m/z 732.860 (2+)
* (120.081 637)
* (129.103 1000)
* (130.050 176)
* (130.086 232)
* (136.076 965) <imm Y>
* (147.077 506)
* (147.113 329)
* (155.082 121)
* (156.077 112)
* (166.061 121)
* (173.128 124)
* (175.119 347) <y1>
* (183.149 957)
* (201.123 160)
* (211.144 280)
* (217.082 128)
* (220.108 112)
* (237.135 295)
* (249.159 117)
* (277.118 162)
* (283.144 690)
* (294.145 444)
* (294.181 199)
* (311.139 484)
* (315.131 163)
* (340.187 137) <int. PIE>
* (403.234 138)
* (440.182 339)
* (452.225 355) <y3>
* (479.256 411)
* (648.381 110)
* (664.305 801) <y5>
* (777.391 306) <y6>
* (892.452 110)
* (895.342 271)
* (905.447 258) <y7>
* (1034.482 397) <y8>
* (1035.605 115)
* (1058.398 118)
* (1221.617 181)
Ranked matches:
#1 YGPIEQLPDYNR (99%)
Elemental formula: C66H97N17O21
Monoisotopic mass: 1463.7045 Da
Explained intensity: 28%
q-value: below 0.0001
Source protein: Cytochrome b-c1 complex subunit 1, mitochondrial (Uqcrc1, Q9CZ13)
Residues: 459-470
Cleavage: one end was not made by the enzyme
Stretches of unproven order: Y1-I4, P8-D9, Y10-N11

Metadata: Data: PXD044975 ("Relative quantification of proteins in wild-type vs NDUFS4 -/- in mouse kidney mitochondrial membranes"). Derived from Mus musculus. Conditions of this sample: material: kidney mitochondrial membranes; genotype: wild type; health: healthy; time: age 4-5 weeks. Proteolysis was carried out with trypsin. These are HCD spectra acquired on Q Exactive HF.